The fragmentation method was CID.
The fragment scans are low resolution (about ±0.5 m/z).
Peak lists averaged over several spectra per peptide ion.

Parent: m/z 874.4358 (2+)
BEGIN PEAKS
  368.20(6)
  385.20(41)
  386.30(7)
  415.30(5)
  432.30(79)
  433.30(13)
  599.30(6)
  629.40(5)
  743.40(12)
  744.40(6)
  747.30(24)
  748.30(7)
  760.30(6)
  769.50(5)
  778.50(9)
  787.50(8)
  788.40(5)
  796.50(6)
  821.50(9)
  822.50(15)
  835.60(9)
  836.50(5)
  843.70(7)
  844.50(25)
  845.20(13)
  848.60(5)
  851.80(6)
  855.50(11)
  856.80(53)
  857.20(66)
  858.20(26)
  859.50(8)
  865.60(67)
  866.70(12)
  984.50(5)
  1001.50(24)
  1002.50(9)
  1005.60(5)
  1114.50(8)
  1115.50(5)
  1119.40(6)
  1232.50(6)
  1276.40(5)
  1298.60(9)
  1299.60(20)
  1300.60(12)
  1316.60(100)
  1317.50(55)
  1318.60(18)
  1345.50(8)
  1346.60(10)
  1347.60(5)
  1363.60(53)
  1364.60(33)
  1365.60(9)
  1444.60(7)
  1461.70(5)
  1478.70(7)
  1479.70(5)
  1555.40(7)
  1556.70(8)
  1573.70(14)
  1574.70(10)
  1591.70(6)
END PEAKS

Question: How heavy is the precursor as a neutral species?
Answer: 1746.857 Da, which is the difference m/z − 1.00728 multiplied by 2.

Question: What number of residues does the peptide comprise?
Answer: The peptide has 14 residues.

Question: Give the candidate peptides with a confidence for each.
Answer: RLDMLNEELSDKER
Estimated confidence: 99%

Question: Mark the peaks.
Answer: 432.30 y(3)+, 747.30 y(6)+, 1005.60 y(8)+, 1119.40 y(9)+, 1232.50 y(10)+, 1363.60 y(11)+, 1478.70 y(12)+, 1591.70 y(13)+, 796.50 y(13)++, 385.20 b(3)+, 629.40 b(5)+, 743.40 b(6)+, 1001.50 b(8)+, 1114.50 b(9)+, 1316.60 b(11)+, 1444.60 b(12)+, 1573.70 b(13)+, 415.30 y(3)-NH3+, 859.50 y(7)-NH3+, 1346.60 y(11)-NH3+, 1461.70 y(12)-NH3+, 368.20 b(3)-NH3+, 984.50 b(8)-NH3+, 1298.60 b(11)-H2O+, 1299.60 b(11)-NH3+, 1556.70 b(13)-NH3+, 787.50 b(13)++ or y(13)-H2O++, 865.60 precursor-H2O++, 386.30 b(3)+ iso1, 433.30 y(3)+ iso1, 744.40 b(6)+ iso1, 748.30 y(6)+ iso1, 1002.50 b(8)+ iso1, 1115.50 b(9)+ iso1, 1300.60 b(11)-NH3+ iso1, 1317.50 b(11)+ iso1, 1347.60 y(11)-NH3+ iso1, 1364.60 y(11)+ iso1, 1479.70 y(12)+ iso1